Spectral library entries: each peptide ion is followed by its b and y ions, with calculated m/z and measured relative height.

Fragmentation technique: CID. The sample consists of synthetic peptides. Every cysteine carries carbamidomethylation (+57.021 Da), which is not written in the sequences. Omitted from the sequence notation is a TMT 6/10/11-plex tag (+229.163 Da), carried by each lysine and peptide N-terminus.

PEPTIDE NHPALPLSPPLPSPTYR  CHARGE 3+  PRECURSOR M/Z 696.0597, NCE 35
325.185;7 [b4++] | 344.213;1 [b1] | 381.727;11 [b5++] | 417.229;1 [y7++] |
430.253;5 [b6++] | 465.756;2 [y8++] | 481.272;9 [b2] | 486.795;10 [b7++] |
514.282;100 [y9++] | 530.311;19 [b8++] | 536.283;2 [y4] | 557.798;7 [y10++] |
578.325;4 [b3] | 614.340;3 [y11++] | 623.315;2 [y5] | 627.364;2 [b10++] |
649.362;9 [b4] | 662.867;29 [y12++] | 683.906;9 [b11++] | 719.409;5 [y13++] |
720.367;17 [y6] | 732.432;1 [b12++] | 754.927;3 [y14++] | 762.446;32 [b5] |
775.948;1 [b13++] | 803.454;5 [y15++] | 833.452;2 [y7] | 871.983;2 [y16++] |
874.998;1 [b15++] | 930.504;15 [y8] | 956.530;4 [b16++] | 972.583;5 [b7] |
1027.557;28 [y9] | 1059.615;20 [b8] | 1114.589;7 [y10] | 1324.726;4 [y12]

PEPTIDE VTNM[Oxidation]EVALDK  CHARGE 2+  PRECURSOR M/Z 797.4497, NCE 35
329.239;16 [b1] | 376.276;100 [y1] | 430.286;7 [b2] | 491.303;20 [y2] |
525.789;4 [y7++] | 544.329;9 [b3] | 604.387;14 [y3] | 675.424;27 [y4] |
691.365;4 [b4] | 774.492;25 [y5] | 820.407;13 [b5] | 903.535;8 [y6] |
919.476;14 [b6] | 990.513;7 [b7] | 1050.570;4 [y7] | 1103.597;12 [b8] |
1164.613;6 [y8] | 1218.624;77 [b9] | 1265.661;23 [y9]

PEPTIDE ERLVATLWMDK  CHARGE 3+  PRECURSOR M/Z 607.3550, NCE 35
188.642;2 [y1++] | 258.161;4 [b2++] | 311.675;1 [y3++] | 314.703;2 [b3++] |
359.213;6 [b1] | 364.237;3 [b4++] | 376.276;87 [y1] | 399.755;6 [b5++] |
404.715;4 [y4++] | 450.279;36 [b6++] | 491.303;82 [y2] | 506.821;86 [b7++] |
511.781;1 [y6++] | 515.314;3 [b2] | 547.299;1 [y7++] | 596.833;2 [y8++] |
599.861;17 [b8++] | 622.343;91 [y3] | 628.398;2 [b3] | 653.376;2 [y9++] |
665.381;42 [b9++] | 722.895;100 [b10++] | 727.466;4 [b4] | 731.426;16 [y10++] |
798.503;5 [b5] | 808.422;57 [y4] | 899.551;12 [b6] | 921.507;7 [y5] |
1012.635;39 [b7] | 1022.554;4 [y6] | 1093.591;2 [y7] | 1198.715;8 [b8] |
1329.755;1 [b9] | 1444.782;2 [b10]

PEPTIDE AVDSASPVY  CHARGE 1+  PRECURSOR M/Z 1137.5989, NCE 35
378.202;1 [y3] | 400.276;8 [b2] | 515.303;64 [b3] | 602.335;25 [b4] |
673.372;46 [b5] | 760.404;100 [b6] | 857.457;7 [b7] | 956.525;69 [b8]

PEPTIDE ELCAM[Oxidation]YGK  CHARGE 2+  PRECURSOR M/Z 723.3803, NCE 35
359.213;100 [b1] | 372.202;2 [y4++] | 376.276;21 [y1] | 433.297;66 [y2] |
472.297;77 [b2] | 544.278;2 [y7++] | 596.361;74 [y3] | 632.328;96 [b3] |
703.365;61 [b4] | 743.396;18 [y4] | 814.433;36 [y5] | 850.400;30 [b5] |
974.464;54 [y6] | 1013.463;24 [b6] | 1070.485;13 [b7] | 1087.548;48 [y7]

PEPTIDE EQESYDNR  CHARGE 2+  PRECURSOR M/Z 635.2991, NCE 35
289.162;48 [y2] | 359.213;4 [b1] | 487.271;2 [b2] | 616.314;12 [b3] |
654.284;7 [y5] | 703.346;5 [b4] | 783.327;1 [y6] | 866.409;4 [b5] |
911.385;4 [y7] | 981.436;100 [b6] | 1095.479;3 [b7]